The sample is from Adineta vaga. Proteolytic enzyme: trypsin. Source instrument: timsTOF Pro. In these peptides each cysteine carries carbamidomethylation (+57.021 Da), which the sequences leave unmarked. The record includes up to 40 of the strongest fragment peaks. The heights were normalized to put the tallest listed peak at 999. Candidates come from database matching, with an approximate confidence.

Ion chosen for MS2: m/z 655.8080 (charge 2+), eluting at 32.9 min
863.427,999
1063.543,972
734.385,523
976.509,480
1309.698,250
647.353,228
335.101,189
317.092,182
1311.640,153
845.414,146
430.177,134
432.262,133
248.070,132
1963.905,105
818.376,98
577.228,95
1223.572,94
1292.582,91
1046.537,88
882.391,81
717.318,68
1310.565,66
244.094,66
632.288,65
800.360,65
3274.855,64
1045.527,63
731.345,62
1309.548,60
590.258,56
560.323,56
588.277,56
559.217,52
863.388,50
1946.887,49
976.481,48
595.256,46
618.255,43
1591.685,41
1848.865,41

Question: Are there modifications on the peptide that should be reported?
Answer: None.

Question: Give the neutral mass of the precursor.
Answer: 1309.601 Da, calculated as (m/z − 1.00728) × 2.

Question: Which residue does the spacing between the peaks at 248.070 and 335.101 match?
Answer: The gap is 87.031, which matches serine (S), residue mass 87.032.

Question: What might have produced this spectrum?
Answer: SCSIESSQWVK
Chance of being right: 0.99

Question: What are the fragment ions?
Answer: 863.43 [y7], 1063.54 [y9], 734.39 [y6], 976.51 [y8], 647.35 [y5], 335.10 [b3], 317.09 [b3-18], 845.41 [y7-18], 430.18 [b4-18], 432.26 [y3], 248.07 [b2], 577.23 [b5], 1223.57 [y10], 1045.53 [y9-18], 560.32 [y4], 559.22 [b5-18]

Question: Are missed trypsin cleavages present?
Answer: No site was missed.

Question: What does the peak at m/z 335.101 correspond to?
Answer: Ion b3 is the peak at m/z 335.101: the first 3 residues (SCS), charge 1+.

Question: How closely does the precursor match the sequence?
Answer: Theoretical m/z 655.8059; mass error +3.2 ppm.

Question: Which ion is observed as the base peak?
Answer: The ion at m/z 863.427 is y7, corresponding to the last 7 residues (ESSQWVK), charge 1+.